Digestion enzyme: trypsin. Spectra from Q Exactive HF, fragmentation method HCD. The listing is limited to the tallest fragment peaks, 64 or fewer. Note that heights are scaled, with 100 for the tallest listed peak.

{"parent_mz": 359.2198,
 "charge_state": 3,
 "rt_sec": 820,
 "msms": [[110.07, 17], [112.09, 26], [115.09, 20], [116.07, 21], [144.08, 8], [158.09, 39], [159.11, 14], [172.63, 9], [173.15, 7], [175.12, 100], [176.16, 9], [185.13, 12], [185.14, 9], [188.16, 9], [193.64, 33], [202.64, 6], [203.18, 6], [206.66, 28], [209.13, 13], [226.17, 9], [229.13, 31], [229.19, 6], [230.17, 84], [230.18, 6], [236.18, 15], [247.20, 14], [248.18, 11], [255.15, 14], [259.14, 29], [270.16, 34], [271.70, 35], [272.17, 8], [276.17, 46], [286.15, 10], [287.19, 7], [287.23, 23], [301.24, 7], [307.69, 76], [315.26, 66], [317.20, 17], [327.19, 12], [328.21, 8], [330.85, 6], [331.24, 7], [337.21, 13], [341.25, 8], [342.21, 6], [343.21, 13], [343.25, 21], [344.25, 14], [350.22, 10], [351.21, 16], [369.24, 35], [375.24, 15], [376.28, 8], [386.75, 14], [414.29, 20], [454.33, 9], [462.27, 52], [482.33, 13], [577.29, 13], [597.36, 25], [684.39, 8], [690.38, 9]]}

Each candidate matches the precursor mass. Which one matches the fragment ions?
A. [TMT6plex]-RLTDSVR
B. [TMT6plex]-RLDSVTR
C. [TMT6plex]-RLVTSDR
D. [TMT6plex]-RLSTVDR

Answer: B
b and y ions matched in the spectrum: 4 for A, 9 for B, 4 for C and 4 for D.

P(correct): 99%
Peak identities: 112.09 Imm-R-NH3 | 158.09 y1-NH3 | 175.12 y1 | 193.64 b1²⁺ | 230.17 whole tag | 259.14 y2-NH3 | 276.17 y2 | 307.69 b3²⁺ | 342.21 b4-H2O²⁺ | 351.21 b4²⁺ | 375.24 y3 | 462.27 y4 | 482.33 b2-NH3 | 577.29 y5 | 597.36 b3-NH3 | 684.39 b4-NH3 | 690.38 y6